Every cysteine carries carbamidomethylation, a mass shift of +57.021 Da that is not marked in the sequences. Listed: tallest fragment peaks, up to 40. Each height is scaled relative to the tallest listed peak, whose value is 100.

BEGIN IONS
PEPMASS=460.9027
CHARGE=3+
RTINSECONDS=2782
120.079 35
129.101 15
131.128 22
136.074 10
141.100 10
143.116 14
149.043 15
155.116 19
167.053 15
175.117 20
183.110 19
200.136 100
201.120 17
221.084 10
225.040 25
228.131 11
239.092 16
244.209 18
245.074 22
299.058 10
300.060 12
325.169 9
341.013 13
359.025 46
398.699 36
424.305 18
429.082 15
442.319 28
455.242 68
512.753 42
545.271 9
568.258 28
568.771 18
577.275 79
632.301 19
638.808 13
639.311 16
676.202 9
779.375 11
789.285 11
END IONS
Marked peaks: 120.079 F immonium, 175.117 y1, 200.136 a2, 228.131 b2, 245.074 int ED, 325.169 y6(2+), 398.699 y7(2+), 455.242 y8(2+), 512.753 y9(2+), 545.271 y5-17, 568.258 b5-17, 568.771 y10-17(2+), 577.275 y10(2+), 632.301 y6-17, 779.375 y7-17
Ranking:
* NIEDIFSSGSRR (almost certain)
Mods: none
Calculated mass: 1379.6793 Da
Error: +5.0 ppm
Matched intensity: 55%
Bond coverage: 6 of 11
Precursor neutral mass: 1379.686 Da
Residues whose order the peaks leave open: N1-I2, S7-R11

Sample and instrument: The sample was obtained from Arabidopsis thaliana. Proteins were proteolysed with trypsin. Spectra were acquired by HCD fragmentation; the instrument was Orbitrap Exploris 480.